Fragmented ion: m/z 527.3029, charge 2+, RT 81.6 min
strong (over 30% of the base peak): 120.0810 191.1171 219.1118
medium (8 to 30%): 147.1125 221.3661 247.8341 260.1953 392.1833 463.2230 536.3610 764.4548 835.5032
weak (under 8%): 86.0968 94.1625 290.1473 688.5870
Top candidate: AFALDYLLK
How sure: 0.99
Other candidates: none in contention
Formula: C52H80N10O13; Precursor error: +0.6 ppm; Backbone bonds with an ion: 4 of 8; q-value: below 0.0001; Species: Streptococcus pneumoniae; Neutral mass: 1052.591 Da; Residues the ladder does not order: A1-F2, L4-L7
Peak identities:
147.11,y1
260.20,y2
764.45,y6
835.50,y7
219.11,b2
290.15,b3
191.12,a2
392.18,internal LDY
86.10,imm. L/I
120.08,imm. F

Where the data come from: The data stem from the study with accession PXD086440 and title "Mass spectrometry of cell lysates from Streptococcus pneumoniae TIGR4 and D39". The study covers Streptococcus pneumoniae TIGR4 and Streptococcus pneumoniae D39. Conditions of this sample: strain: TIGR4; genotype: wild type; material: cell lysate; extract: size-exclusion fractions 4-5, >10 kDa, SDS-PAGE band. Proteolysis: trypsin. Recorded on Q Exactive HF.